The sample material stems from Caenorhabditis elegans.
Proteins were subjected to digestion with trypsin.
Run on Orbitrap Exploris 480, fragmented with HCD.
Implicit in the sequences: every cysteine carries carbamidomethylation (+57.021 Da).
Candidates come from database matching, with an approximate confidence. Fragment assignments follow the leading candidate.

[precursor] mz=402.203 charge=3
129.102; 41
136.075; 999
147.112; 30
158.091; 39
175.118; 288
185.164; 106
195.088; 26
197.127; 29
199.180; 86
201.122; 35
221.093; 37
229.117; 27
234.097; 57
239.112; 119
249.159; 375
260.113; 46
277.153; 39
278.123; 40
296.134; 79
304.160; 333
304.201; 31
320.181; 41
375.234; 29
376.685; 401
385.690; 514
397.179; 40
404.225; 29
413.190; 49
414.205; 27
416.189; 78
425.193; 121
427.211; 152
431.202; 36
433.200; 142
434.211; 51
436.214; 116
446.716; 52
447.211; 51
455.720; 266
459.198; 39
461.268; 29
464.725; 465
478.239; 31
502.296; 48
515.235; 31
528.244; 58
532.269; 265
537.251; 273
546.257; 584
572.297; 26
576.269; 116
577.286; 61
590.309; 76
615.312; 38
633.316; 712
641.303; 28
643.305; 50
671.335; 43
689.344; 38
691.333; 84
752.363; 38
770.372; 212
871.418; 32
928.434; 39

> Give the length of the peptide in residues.
Residue count: 10.

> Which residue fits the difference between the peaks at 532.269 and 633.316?
Observed difference: 101.047. Matching residue: threonine (T). Residue mass: 101.048.

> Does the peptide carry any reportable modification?
No, none to report.

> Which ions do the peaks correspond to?
175.118 [y1 +R], 304.160 [y2 +E], 433.200 [y3 +E], 532.269 [y4 +V], 633.316 [y5 +T], 770.372 [y6 +H], 385.690 [y6²⁺], 871.418 [y7 +T], 436.214 [y7²⁺], 928.434 [y8 +G], 464.725 [y8²⁺], 546.257 [y9²⁺ +Y], 277.153 [b2 +LY], 158.091 [y1-NH3], 615.312 [y5-H2O], 752.363 [y6-H2O], 376.685 [y6-H2O²⁺], 427.211 [y7-H2O²⁺], 455.720 [y8-H2O²⁺], 537.251 [y9-H2O²⁺], 249.159 [a2], 201.122 [internal-TV], 229.117 [internal-VE], 239.112 [internal-TH], 278.123 [internal-GTH-H2O], 296.134 [internal-GTH], 397.179 [internal-GTHT], 459.198 [internal-YGTH], 136.075 [Imm-Y]

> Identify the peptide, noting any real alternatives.
1) LYGTHTVEER: 99%

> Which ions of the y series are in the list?
y1, y2, y3, y4, y5, y6, y7, y8 and y9.